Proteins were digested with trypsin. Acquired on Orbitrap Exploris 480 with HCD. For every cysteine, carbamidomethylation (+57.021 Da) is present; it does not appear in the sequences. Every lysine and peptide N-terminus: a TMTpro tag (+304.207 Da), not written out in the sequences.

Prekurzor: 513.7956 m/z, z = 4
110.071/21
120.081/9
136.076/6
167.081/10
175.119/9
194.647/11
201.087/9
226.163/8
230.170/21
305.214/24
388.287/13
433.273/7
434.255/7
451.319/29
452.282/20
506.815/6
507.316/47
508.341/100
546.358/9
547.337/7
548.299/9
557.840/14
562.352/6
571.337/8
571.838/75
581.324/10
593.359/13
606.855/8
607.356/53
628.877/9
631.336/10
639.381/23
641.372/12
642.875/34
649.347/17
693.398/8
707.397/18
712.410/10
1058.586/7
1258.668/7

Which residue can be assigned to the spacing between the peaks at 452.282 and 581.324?
Difference 129.042, in line with glutamate (E) (residue mass 129.043).

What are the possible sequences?
FEKEAAEMGK
Probability: 0.99
Other possibilities: -

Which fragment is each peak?
imm(F) = 120.08, int EA = 201.09, y1++ = 226.16, intact tag = 305.21, y1 = 451.32, b1 = 452.28, b3++ = 507.32, y2 = 508.34, int EK = 562.35, b4++ = 571.84, b2 = 581.32, b5++ = 607.36, y3 = 639.38, b6++ = 642.88, b7++ = 707.40

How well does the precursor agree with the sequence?
Calc. m/z 513.7959, error -0.5 ppm.

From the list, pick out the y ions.
y1, y2 and y3.

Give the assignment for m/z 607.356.
m/z 607.356 represents b5++, namely the first 5 residues (FEKEA), charge 2+.

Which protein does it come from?
Elongation factor 1-alpha 1 (EEF1A1, P68104), residues 42 to 51; the same sequence is also encoded elsewhere (other genes: 2).